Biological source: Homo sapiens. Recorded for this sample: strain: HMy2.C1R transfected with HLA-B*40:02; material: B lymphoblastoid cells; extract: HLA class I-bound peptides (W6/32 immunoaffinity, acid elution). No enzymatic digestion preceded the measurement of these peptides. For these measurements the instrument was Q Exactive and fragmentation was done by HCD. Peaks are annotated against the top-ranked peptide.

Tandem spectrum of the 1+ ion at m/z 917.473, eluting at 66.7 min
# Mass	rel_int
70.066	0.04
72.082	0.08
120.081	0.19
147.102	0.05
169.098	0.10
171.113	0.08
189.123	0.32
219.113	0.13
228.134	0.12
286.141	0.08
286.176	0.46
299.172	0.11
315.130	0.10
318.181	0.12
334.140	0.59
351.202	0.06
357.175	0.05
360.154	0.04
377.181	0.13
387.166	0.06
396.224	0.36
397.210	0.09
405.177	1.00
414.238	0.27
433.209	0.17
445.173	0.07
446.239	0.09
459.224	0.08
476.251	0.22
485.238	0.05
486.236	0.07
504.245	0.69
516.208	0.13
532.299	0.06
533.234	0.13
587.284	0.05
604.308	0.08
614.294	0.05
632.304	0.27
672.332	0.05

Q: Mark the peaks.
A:
y2: 189.123
y3: 286.176
y4: 414.238
b3: 334.140
b4: 405.177
b5: 504.245
b6: 632.304
y2-18: 171.113
y4-18: 396.224
y4-17: 397.210
b4-18: 387.166
b5-18: 486.236
b6-18: 614.294
a4: 377.181
a5: 476.251
a6: 604.308
internal PA: 169.098
internal FA: 219.113
internal VQ: 228.134
internal AVQ: 299.172
internal FAV: 318.181
internal DFAV: 433.209
internal FAVQ: 446.239
imm. P: 70.066
imm. V: 72.082
imm. F: 120.081

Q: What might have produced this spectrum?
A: {"ADFAVQPAV": "firm"}

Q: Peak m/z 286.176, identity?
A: The peak at m/z 286.176 is the ion y3, which here means the last 3 residues (PAV), charge 1+.

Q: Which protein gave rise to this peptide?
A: Coiled-coil domain-containing protein 32 (CCDC32, Q9BV29), residues 57 to 65.